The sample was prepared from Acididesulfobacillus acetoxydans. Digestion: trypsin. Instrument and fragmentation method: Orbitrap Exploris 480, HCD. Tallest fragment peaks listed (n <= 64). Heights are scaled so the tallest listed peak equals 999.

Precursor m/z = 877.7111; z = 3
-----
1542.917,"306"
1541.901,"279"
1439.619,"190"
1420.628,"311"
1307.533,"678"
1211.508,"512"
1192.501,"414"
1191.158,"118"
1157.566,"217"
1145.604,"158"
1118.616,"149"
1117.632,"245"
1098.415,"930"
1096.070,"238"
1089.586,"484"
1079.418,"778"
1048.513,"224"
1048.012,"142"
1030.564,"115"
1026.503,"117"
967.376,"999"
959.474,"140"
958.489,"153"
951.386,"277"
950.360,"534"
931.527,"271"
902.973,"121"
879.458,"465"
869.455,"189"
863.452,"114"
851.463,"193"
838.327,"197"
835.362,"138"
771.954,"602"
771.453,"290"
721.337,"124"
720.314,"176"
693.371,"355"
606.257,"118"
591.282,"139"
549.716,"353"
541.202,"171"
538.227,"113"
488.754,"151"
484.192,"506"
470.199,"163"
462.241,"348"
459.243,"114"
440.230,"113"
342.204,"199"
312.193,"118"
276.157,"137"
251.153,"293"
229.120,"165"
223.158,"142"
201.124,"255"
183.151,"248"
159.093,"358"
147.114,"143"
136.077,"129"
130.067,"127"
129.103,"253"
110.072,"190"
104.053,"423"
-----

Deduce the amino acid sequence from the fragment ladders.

The precursor m/z of 877.7111 at charge 3+ translates to a neutral mass of 2630.111 Da.

Series: y; read from: C-terminus; start: water plus a proton (19.018):
y1 147.114: +128.096 = K
y2 276.157: +129.043 = E
y3 462.241: +186.084 = W
y4 591.282: +129.041 = E
y5 720.314: +129.032 = E
y7 950.360: +230.046 = a gap consistent with D + D
y8 1079.418: +129.058 = E
y9 1192.501: +113.083 = L/I
y10 1307.533: +115.032 = D
y11 1420.628: +113.095 = L/I
Gap between the last y ion and the whole peptide (MH+): 1210.49 = a gap that this step does not resolve

b series, read from the N-terminus, starting from a proton (1.007):
b ion 538.227: +537.220 = a gap that this step does not resolve
b ion 838.327: +300.100 = a gap that this step does not resolve
b ion 967.376: +129.049 = E
b ion 1098.415: +131.039 = M
b ion 1211.508: +113.093 = L/I
b ion 1439.619: +228.111 = a gap that could be D + L/I, or E + V, or M + P

Result: [537.220][300.100]EMLLDLE[230.046]EEWEK, incomplete where a mass is shown. L = Leu or Ile.

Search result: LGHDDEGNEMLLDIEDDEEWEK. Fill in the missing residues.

The gap of 537.220 is LGHDD, calculated 537.218.
The gap of 300.100 is EGN, calculated 300.107.
The gap of 230.046 is DD, calculated 230.054.
Calculated mass 2630.097 Da; observed 2630.111 Da.

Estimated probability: 99%
Interpreted peaks: y(1) = 147.11; y(2) = 276.16; y(3) = 462.24; y(4) = 591.28; y(5) = 720.31; y(6) = 835.36; y(7) = 950.36; y(8) = 1079.42; y(9) = 1192.50; y(10) = 1307.53; y(11) = 1420.63; b(5) = 538.23; b(8) = 838.33; b(9) = 967.38; b(9)^2 = 484.19; b(10) = 1098.42; b(10)^2 = 549.72; b(11) = 1211.51; b(11)^2 = 606.26; b(13) = 1439.62; y(1)-18 = 129.10; y(2)-17^2 = 130.07; b(10)-17^2 = 541.20; int(LD-28) = 201.12; int(LD) = 229.12; int(LLD) = 342.20; imm(M) = 104.05; imm(H) = 110.07; imm(W) = 159.09
Likely also present: HLSNGLAWPIPITLSVSKEQAAGLK (3+, m/z 877.50): b(2) = 251.15; b(7) = 693.37; b(8) = 879.46; y(9) = 931.53; b(10) = 1089.59; y(11) = 1117.63; y(15) = 1541.90